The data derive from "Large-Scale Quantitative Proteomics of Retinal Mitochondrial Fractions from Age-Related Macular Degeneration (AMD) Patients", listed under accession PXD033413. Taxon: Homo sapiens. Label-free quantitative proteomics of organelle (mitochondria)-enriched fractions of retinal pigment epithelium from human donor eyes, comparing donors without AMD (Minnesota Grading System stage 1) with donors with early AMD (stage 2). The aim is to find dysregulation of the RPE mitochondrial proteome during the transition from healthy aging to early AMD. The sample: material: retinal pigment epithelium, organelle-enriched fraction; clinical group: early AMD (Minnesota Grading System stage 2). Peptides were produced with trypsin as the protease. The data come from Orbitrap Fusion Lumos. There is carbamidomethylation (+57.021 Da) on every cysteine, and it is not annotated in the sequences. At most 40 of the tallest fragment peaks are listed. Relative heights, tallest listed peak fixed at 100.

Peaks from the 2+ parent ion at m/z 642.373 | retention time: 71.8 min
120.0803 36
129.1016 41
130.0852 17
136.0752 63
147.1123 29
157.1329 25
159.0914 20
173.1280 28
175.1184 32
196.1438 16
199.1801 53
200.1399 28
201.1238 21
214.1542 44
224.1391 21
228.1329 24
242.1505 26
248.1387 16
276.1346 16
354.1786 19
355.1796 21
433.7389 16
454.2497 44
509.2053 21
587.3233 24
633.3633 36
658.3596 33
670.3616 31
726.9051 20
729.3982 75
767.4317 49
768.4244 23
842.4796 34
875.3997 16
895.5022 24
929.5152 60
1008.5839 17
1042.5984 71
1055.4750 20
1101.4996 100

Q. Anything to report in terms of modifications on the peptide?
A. No.

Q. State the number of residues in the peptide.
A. Number of residues: 12.

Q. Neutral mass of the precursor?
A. First m/z − 1.00728, then × 2: 1282.731 Da.

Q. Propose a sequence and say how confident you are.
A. QLLSLAANGIQR
Conf.: 0.99

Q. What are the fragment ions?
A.
175.12: y1
587.32: y5
658.36: y6
729.40: y7
842.48: y8
929.52: y9
1042.60: y10
242.15: b2
224.14: b2-H2O
214.15: a2
633.36: prec-H2O 2+